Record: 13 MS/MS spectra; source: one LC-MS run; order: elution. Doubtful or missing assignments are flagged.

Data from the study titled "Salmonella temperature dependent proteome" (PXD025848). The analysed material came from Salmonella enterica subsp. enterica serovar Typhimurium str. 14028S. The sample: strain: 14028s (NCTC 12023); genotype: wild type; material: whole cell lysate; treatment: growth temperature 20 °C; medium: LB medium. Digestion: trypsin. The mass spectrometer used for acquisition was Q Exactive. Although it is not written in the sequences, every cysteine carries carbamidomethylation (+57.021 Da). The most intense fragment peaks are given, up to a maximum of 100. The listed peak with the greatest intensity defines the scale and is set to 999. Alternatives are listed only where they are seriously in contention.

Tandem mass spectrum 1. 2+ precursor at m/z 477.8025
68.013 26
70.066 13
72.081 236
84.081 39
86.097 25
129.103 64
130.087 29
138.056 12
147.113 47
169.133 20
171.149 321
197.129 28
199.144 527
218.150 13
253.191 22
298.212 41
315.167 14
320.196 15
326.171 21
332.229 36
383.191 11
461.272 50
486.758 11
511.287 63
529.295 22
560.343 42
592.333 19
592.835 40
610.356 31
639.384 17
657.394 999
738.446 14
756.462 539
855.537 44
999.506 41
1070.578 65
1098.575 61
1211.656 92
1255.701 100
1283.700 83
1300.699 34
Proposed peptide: VVVPVEGKK
Confidence: 99%
Explained intensity: 82%
Backbone bonds with an ion: 7 of 8
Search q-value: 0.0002
Measured neutral mass: 953.590 Da
Peak assignments:
- 657.39: y6
- 756.46: y7
- 199.14: b2
- 171.15: a2
- 72.08: imm V
- 129.10: y1-H2O
- 511.29: PVEGK internal
- 461.27: y4
- 147.11: y1
- 855.54: y8
- 560.34: y5
- 298.21: b3
- 84.08: imm K-NH3
- 332.23: y3
- 130.09: y1-NH3
- 197.13: VP internal
- 326.17: PVE internal
- 169.13: VP-CO internal
- 639.38: y6-H2O
- 320.20: y6-H2O++
- 738.45: y7-H2O
- 315.17: EGK internal
- 70.07: imm P
- 383.19: PVEG internal

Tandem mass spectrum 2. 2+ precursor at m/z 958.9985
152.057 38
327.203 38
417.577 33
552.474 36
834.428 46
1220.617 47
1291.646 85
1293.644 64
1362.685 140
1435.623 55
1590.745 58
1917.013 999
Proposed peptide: VLNEVAADSALSESVREK
Confidence: 90%
Explained intensity: 22%
Backbone bonds with an ion: 5 of 17
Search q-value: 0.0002
Measured neutral mass: 1915.982 Da
Peak assignments:
- 1362.69: y13
- 1291.65: y12
- 1220.62: y11
- 834.43: y7
- 327.20: b3

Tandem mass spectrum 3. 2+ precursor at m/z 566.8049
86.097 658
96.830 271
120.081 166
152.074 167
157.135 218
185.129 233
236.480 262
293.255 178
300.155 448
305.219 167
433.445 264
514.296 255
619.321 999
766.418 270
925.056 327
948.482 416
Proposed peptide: ALDLTPAEFR
Confidence: 90%
Explained intensity: 59%
Backbone bonds with an ion: 3 of 9
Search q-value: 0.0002
Measured neutral mass: 1131.595 Da
Peak assignments:
- 619.32: y5
- 86.10: imm L/I
- 300.16: b3
- 948.48: y8
- 185.13: b2
- 157.14: a2
- 120.08: imm F

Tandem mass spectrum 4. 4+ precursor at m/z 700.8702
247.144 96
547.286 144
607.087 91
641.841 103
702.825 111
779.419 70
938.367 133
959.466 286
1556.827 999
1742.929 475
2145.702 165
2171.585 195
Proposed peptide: TVLHYMDVVSVPLCRKPFAPVDEK
Confidence: 60%
Measured neutral mass: 2799.452 Da
Peak assignments:
- 1556.83: y13
- 1742.93: y15
- 959.47: b8

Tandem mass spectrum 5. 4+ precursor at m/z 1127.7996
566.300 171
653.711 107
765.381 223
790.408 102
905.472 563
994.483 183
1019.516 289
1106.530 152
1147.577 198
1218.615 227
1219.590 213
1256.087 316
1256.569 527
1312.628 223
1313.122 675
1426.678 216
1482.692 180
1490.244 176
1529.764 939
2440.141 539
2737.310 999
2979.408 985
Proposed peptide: VGQIDGEAWHQFSQQYHAQTQALLNQPDVAQNPELYQQK
Confidence: 90%
Explained intensity: 79%
Backbone bonds with an ion: 10 of 38
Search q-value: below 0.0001
Measured neutral mass: 4507.169 Da
Peak assignments:
- 2737.31: b24
- 2979.41: b26
- 1529.76: y13
- 1313.12: b23++ iso1
- 905.47: y7
- 2440.14: b21
- 1256.09: b22++
- 1019.52: y8
- 1218.62: y10
- 1312.63: b23++
- 765.38: y13++
- 1147.58: y9
- 566.30: y4
- 790.41: y6-H2O

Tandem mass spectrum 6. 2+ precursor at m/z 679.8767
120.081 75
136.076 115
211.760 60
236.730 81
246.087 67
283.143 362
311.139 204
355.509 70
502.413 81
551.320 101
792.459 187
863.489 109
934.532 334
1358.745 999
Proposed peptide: YFLAAGAIGALYK as its M+1 isotope
Confidence: 90%
Explained intensity: 52%
Backbone bonds with an ion: 5 of 12
Measured neutral mass: 1357.739 Da (M+1 peak)
Peak assignments:
- 283.14: a2
- 934.53: y10
- 311.14: b2
- 792.46: y8
- 136.08: imm Y
- 863.49: y9
- 551.32: y5
- 120.08: imm F

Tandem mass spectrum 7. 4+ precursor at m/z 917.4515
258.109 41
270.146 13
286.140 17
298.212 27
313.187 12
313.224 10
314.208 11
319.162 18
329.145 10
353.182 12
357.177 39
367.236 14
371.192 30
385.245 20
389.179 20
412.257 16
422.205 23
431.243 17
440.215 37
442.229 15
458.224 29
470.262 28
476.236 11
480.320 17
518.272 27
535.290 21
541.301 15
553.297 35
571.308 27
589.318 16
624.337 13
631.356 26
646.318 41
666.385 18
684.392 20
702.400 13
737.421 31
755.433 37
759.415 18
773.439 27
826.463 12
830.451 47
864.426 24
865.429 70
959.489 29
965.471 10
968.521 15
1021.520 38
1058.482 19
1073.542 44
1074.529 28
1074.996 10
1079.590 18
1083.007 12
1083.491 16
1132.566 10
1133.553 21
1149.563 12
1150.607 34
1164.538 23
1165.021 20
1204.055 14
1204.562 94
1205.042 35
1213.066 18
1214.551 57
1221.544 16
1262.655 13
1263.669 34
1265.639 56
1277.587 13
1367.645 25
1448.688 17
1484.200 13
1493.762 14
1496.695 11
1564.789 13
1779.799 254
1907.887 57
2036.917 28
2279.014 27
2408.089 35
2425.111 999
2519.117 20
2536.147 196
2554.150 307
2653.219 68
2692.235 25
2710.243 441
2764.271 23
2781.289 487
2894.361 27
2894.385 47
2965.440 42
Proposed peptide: TSSLSILAIAGVEPYQEKPGEEYMNEAQLSHFK
Confidence: 90%
Explained intensity: 80%
Backbone bonds with an ion: 24 of 32
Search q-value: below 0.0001
Measured neutral mass: 3665.777 Da
Peak assignments:
- 2425.11: y20
- 2781.29: y24
- 2710.24: y23
- 2554.15: y21
- 1779.80: y15
- 2536.15: y21-H2O
- 1204.56: y10
- 2653.22: y22
- 1907.89: y16
- 830.45: y7
- 1073.54: y9
- 2965.44: y26
- 646.32: PYQEK internal
- 258.11: b3-H2O
- 357.18: AGVE internal
- 755.43: b8-H2O
- 2408.09: y20-NH3
- 1150.61: b22++
- 371.19: b4-H2O
- 458.22: b5-H2O
- 959.49: y8
- 2036.92: y17
- 298.21: ILA internal
- 773.44: b8
- 571.31: b6-H2O
- 2894.36: y25
- 518.27: y4
- 631.36: y5
- 1367.65: y11
- 2692.24: y23-H2O
- 2764.27: y24-NH3
- 1164.54: y19++
- 684.39: b7-H2O
- 385.25: SILA internal
- 389.18: PYQ internal
- 1213.07: y20++
- 759.42: y6
- 431.24: y3
- 286.14: GVE internal
- 589.32: b6
- 442.23: EAQL internal
- 1204.06: y20-H2O++
- 702.40: b7
- 1277.59: y21++
- 1083.01: y18++
- 313.19: AQL internal
- 314.21: LSI internal
- 1496.70: y12
- 476.24: b5
- 329.15: EAQ internal
- 965.47: y25+++

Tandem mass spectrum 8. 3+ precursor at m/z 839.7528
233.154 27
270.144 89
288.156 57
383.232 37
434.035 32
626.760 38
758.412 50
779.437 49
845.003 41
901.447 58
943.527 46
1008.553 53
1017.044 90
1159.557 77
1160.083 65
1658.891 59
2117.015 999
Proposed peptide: SISIPDQDRFWLSAGTTYAFNK
Confidence: 60%
Measured neutral mass: 2516.237 Da
Peak assignments:
- 2117.02: y18
- 270.14: b3-H2O
- 1159.56: b10
- 901.45: y8
- 288.16: b3
- 383.23: b4-H2O

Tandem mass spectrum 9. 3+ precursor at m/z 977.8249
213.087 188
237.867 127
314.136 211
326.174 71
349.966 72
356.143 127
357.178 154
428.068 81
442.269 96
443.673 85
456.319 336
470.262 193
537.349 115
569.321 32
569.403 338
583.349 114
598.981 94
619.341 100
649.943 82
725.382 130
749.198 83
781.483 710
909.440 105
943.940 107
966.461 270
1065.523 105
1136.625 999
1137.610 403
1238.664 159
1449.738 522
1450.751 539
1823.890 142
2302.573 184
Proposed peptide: LGADIIGTTMSGYTTPDTPEEPDLPLVK
Confidence: 90%
Explained intensity: 68%
Backbone bonds with an ion: 9 of 27
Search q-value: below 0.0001
Measured neutral mass: 2930.453 Da
Peak assignments:
- 1136.63: y10
- 781.48: y7
- 1450.75: y13 iso1
- 1449.74: y13
- 569.40: y5
- 456.32: y4
- 314.14: TPD internal
- 470.26: b5
- 213.09: PD internal
- 357.18: b4
- 725.38: y13++
- 356.14: PEE internal
- 583.35: b6
- 619.34: y11++
- 442.27: a5
- 326.17: PDL internal

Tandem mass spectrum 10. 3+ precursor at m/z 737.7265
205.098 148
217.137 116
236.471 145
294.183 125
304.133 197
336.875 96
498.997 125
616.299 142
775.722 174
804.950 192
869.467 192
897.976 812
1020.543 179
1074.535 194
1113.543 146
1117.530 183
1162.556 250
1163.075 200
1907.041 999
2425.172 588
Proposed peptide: TAMLGEAVANRFGELPFLFK
Confidence: 90%
Explained intensity: 29%
Backbone bonds with an ion: 5 of 19
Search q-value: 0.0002
Measured neutral mass: 2210.158 Da
Peak assignments:
- 897.98: y16++
- 304.13: b3
- 804.95: y14++
- 869.47: y15++
- 294.18: y2

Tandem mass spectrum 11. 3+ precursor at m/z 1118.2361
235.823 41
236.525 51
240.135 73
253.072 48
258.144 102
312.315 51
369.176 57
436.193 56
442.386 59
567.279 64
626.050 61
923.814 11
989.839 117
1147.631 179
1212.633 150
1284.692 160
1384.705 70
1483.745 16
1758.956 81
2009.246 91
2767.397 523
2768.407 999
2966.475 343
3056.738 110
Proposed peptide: GVTEPTPTFSACFGAAFLTLHPTQYAEVLVK
Confidence: 60%
Measured neutral mass: 3351.686 Da
Peak assignments:
- 2768.41: y25
- 2966.48: y27
- 1147.63: y10
- 1284.69: y11
- 258.14: b3
- 1758.96: y15
- 240.14: b3-H2O
- 1384.71: y25++
- 567.28: b6-H2O
- 369.18: b4-H2O
- 1483.75: y27++

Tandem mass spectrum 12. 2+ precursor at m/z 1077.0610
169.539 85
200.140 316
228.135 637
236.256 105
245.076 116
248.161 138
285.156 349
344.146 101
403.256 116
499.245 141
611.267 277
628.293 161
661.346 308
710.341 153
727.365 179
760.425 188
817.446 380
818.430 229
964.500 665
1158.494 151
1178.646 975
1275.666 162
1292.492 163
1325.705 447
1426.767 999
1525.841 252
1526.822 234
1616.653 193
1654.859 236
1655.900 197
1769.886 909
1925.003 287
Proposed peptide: NLGVDEVTFTLFGVNDALTK
Confidence: 99%
Explained intensity: 80%
Backbone bonds with an ion: 13 of 19
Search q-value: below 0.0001
Protein match: Monooxygenase (STM14_4166, A0A0F6B7Q8)
Species: Salmonella typhimurium
Measured neutral mass: 2152.107 Da
Peak assignments:
- 1426.77: y13
- 1178.65: y11
- 1769.89: y16
- 964.50: y9
- 228.14: b2
- 1325.71: y12
- 817.45: y8
- 285.16: b3
- 200.14: a2
- 661.35: y6
- 611.27: b6-NH3
- 1525.84: y14
- 1654.86: y15
- 760.43: y7
- 727.37: b7
- 628.29: b6
- 710.34: b7-NH3
- 499.25: b5
- 248.16: y2
- 245.08: DE internal
- 344.15: VDE internal

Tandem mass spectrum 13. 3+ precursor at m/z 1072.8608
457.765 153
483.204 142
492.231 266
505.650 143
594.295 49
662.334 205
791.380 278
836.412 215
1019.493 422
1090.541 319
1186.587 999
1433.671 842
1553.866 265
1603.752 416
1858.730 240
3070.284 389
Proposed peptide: LAARGVCTLEDLADQGIDDLADIEGLTDEK
Confidence: 90%
Explained intensity: 70%
Backbone bonds with an ion: 8 of 29
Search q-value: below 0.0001
Measured neutral mass: 3215.561 Da
Peak assignments:
- 1186.59: b11
- 1433.67: y13
- 1019.49: y9
- 1603.75: y15
- 1090.54: y10
- 791.38: y7
- 492.23: y4
- 662.33: y6